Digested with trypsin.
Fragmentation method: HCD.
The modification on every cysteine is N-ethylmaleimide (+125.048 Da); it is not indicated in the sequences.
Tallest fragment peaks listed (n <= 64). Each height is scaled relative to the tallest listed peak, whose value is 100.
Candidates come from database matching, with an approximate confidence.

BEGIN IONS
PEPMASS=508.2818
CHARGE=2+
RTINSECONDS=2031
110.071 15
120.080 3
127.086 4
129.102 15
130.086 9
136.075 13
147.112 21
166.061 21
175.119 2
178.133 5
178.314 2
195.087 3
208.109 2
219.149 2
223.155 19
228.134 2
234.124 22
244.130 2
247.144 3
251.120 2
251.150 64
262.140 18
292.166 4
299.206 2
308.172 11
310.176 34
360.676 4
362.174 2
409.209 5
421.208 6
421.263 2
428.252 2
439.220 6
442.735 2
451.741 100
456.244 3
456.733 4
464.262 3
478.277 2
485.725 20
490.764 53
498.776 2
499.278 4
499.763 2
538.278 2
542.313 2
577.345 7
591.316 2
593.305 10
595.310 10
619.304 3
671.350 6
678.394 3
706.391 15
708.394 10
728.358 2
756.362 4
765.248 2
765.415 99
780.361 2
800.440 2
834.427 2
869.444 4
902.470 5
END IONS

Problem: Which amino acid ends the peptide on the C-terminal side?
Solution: That is lysine (K).

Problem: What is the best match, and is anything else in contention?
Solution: {"LHGLGVEYK": "99%"}

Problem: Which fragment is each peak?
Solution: 110.071 [immonium H] | 129.102 [y(1)-H2O] | 130.086 [y(1)-NH3] | 136.075 [immonium Y] | 147.112 [y(1)] | 195.087 [HG internal] | 223.155 [a(2)] | 228.134 [GLG internal] | 251.150 [b(2)] | 292.166 [y(2)-H2O] | 308.172 [b(3)] | 310.176 [y(2)] | 421.208 [y(3)-H2O] | 439.220 [y(3)] | 442.735 [y(8)-H2O++] | 451.741 [y(8)++] | 478.277 [b(5)] | 499.278 [parent-H2O++] | 499.763 [parent-NH3++] | 577.345 [b(6)] | 595.310 [y(5)] | 678.394 [a(7)] | 706.391 [b(7)] | 708.394 [y(6)] | 765.415 [y(7)] | 869.444 [b(8)] | 902.470 [y(8)]

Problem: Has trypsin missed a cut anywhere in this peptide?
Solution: Zero missed sites.